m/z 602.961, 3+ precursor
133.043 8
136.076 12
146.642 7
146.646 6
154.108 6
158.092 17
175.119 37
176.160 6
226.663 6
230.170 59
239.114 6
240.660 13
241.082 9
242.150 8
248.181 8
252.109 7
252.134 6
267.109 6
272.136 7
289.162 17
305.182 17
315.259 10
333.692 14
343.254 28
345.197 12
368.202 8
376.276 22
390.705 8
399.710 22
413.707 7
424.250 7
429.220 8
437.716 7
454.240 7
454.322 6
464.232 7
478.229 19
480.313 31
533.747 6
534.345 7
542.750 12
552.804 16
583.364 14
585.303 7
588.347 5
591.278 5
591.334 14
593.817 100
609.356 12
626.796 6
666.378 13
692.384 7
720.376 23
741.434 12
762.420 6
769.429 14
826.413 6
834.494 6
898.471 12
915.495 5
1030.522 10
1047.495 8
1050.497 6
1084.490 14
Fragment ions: 454.240 = y4+; 343.254 = b1+ +(tmt)-I; 480.313 = b2+ +H; 240.660 = b2++; 609.356 = b3+ +E; 305.182 = b3++; 666.378 = b4+ +G; 333.692 = b4++; 826.413 = b5+ +C(cam); 413.707 = b5++; 478.229 = b6++ +E; 1084.490 = b7+ +E; 542.750 = b7++; 591.278 = b8++ +P; 626.796 = b9++ +A; 533.747 = b7-H2O++; 315.259 = a1+; 133.043 = immonium C(cam); 230.170 = tag ion
Peptide matches:
  (tmt)-IHEGC(cam)EEPATHNAL	99%
Modifications: a TMT 6/10/11-plex tag on the N-terminus and carbamidomethylation on C5
Molecular formula: C73[13C]4H120N21[15N]O26S
Intensity explained: 34%
Precursor neutral mass: 1805.861 Da

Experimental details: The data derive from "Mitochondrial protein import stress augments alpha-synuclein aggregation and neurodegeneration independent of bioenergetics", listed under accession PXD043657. Sample from Mus musculus. The sample: material: spinal cord, Triton X-100 insoluble fraction; extract: 0.5% Triton X-100 insoluble fraction. Digestion: trypsin. Source instrument: Orbitrap Fusion Lumos.